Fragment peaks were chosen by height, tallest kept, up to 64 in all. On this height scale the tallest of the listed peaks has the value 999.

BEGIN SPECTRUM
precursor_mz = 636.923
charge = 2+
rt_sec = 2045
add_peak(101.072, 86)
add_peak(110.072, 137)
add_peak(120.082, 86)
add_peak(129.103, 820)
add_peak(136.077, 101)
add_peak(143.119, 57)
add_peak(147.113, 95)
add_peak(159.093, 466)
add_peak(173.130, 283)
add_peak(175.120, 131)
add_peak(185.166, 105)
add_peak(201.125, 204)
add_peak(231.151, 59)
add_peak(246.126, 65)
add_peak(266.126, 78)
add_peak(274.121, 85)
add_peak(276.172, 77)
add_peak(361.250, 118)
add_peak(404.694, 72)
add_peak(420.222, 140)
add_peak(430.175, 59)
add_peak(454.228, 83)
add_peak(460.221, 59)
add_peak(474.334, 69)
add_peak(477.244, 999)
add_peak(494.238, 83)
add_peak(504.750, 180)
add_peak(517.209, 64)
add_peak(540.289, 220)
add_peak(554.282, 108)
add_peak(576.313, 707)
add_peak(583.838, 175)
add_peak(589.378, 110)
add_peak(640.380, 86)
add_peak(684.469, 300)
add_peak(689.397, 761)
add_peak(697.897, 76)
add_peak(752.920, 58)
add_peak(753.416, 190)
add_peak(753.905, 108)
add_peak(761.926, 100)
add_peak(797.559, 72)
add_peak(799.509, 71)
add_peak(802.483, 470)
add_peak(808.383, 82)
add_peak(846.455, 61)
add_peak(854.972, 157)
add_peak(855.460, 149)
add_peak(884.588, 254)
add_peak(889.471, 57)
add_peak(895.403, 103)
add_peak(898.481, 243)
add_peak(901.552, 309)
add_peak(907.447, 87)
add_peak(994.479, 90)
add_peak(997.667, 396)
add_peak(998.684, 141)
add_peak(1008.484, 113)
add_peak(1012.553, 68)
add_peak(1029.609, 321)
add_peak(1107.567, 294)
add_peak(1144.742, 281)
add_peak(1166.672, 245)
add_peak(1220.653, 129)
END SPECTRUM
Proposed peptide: KFLSLPIITLK
Reliability: very strong, 99%
Mods: none
Molecular formula: C63H109N13O14
Monoisotopic mass: 1271.8217 Da
Bond coverage: 8 of 10
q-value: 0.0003
Observed mass: 1271.831 Da
Stretches of unproven order: P6-I7, T9-L10
Peak identities: 147.113: y1 | 361.250: y3 | 474.334: y4 | 684.469: y6 | 797.559: y7 | 884.588: y8 | 997.667: y9 | 1144.742: y10 | 276.172: b2 | 589.378: b5 | 799.509: b7 | 129.103: y1-H2O | 120.082: imm. F
Likely interfering peptide: LSWQDIHQVILVGGSTR, charge 3, m/z 637.02; its peaks: 175.120: y1 | 201.125: b2 | 420.222: y4 | 477.244: y5 | 576.313: y6 | 689.397: y7 | 802.483: y8 | 901.552: y9 | 1029.609: y10 | 1107.567: b9 | 1166.672: y11 | 1220.653: b10

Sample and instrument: Material from Acididesulfobacillus acetoxydans was analysed. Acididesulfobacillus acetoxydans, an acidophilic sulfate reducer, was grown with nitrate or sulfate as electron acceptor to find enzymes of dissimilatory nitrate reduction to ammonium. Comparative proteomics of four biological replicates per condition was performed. Sample details: strain: DSM 29876; material: cells; medium: anoxic basal medium with glycerol and yeast extract; time: mid-exponential phase; treatment: nitrate as electron acceptor (20 mM nitrate). The enzyme used for digestion was trypsin. Peptides were fragmented with HCD and the spectra were recorded on Orbitrap Exploris 480.